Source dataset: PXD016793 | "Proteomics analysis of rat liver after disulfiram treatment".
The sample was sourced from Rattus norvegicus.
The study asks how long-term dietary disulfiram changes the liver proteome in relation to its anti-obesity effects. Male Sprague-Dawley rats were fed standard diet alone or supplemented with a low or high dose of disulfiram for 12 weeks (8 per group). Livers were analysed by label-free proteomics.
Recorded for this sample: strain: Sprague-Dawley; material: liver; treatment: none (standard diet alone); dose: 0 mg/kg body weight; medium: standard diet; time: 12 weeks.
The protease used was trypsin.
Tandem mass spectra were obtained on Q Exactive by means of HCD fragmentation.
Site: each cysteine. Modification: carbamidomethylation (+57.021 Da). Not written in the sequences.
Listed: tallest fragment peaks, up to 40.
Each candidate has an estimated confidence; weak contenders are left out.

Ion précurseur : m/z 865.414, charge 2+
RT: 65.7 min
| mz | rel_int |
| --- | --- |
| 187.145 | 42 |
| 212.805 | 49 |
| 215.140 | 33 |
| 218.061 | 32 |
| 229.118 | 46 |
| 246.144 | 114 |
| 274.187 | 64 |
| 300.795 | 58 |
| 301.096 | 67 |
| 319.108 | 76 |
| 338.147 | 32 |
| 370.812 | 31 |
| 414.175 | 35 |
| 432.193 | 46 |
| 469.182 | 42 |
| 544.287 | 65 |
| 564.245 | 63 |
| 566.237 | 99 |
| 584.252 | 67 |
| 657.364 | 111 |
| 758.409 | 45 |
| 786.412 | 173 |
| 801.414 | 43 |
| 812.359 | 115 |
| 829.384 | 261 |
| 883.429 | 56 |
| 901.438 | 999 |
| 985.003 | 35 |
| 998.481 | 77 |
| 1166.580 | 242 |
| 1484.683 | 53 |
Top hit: RSTQALEDPPACGTLN (0.90)
Modified residues: only the fixed ones; Cleavages seen: 7 of 15; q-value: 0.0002; Source protein: Glucokinase regulatory protein (Gckr, Q07071); Order not fixed by the main ion series: R1-A5, P10-A11, C12-T14, L15-N16
Peak annotations: 901.438 (b8+) | 829.384 (y8+) | 1166.580 (b11+) | 786.412 (b7+) | 812.359 (y8-NH3+) | 246.144 (y2+) | 657.364 (b6+) | 998.481 (b9+) | 319.108 (int. CGT) | 584.252 (int. PPACGT) | 301.096 (int. CGT-H2O) | 544.287 (b5+) | 564.245 (y5+) | 883.429 (b8-H2O+) | 1484.683 (b14+) | 229.118 (y2-NH3+) | 432.193 (int. CGTL) | 187.145 (int. TL-CO) | 215.140 (int. TL) | 218.061 (int. CG)